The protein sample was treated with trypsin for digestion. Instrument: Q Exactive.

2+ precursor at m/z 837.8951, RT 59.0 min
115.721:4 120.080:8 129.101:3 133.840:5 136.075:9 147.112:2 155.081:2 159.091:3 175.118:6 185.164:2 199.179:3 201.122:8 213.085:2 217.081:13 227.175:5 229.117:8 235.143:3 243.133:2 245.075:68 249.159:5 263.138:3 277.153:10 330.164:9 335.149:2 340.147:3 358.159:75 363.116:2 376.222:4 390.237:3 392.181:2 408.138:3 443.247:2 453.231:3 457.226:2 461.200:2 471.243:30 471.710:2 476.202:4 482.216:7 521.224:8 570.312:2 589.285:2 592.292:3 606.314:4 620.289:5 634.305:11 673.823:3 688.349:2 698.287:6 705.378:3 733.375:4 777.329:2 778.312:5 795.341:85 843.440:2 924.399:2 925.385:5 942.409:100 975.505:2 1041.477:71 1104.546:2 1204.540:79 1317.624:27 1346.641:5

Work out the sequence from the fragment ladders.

The precursor, m/z 837.8951 with charge state 2+, has neutral mass 1673.776 Da.

From a start of water plus a proton (19.018), the y ions read from the C-terminal end:
y1 175.118: +156.100 = R
y2 335.149: +160.031 = C(+57.02)
y3 482.216: +147.067 = F
y5 698.287: +216.071 = a gap, perhaps D + T, or E + S
y6 795.341: +97.054 = P
y7 942.409: +147.068 = F
y8 1041.477: +99.068 = V
y9 1204.540: +163.063 = Y
y10 1317.624: +113.084 = L/I
End of the y ladder to MH+: 357.16 = a gap (residues unknown)

b series, N-terminal end first, starting from the mass of a proton (1.007):
b2 245.075: +244.068 = a gap, perhaps D + E
b3 358.159: +113.084 = L/I
b4 471.243: +113.084 = L/I
b5 634.305: +163.062 = Y
b6 733.375: +99.070 = V

Putting the steps together: (244.068 Da)LLYVFP(216.071 Da)FC[Carbamidomethyl]R. This is not a full sequence. L = Leu or Ile.

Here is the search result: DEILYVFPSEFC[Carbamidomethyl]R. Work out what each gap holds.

The gap of 244.068 is DE, calculated 244.070.
The gap of 216.071 is SE, calculated 216.075.
The peptide's calculated mass is 1673.776 Da.

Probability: 99%
Marked peaks: 120.08 -> Imm-F; 136.08 -> Imm-Y; 175.12 -> y1; 199.18 -> internal IL-CO; 217.08 -> a2; 227.18 -> internal IL; 235.14 -> internal YV-CO; 243.13 -> internal EI; 245.08 -> b2; 249.16 -> internal LY-CO; 263.14 -> internal YV; 277.15 -> internal LY; 330.16 -> a3; 335.15 -> y2; 340.15 -> b3-H2O; 358.16 -> b3; 376.22 -> internal LYV; 390.24 -> internal ILY; 443.25 -> a4; 453.23 -> b4-H2O; 461.20 -> internal FPSE; 471.24 -> b4; 471.71 -> y7^2+; 482.22 -> y3; 606.31 -> a5; 634.31 -> b5; 698.29 -> y5; 705.38 -> a6; 733.38 -> b6; 777.33 -> y6-H2O; 778.31 -> y6-NH3; 795.34 -> y6; 924.40 -> y7-H2O; 925.39 -> y7-NH3; 942.41 -> y7; 1041.48 -> y8; 1204.54 -> y9; 1317.62 -> y10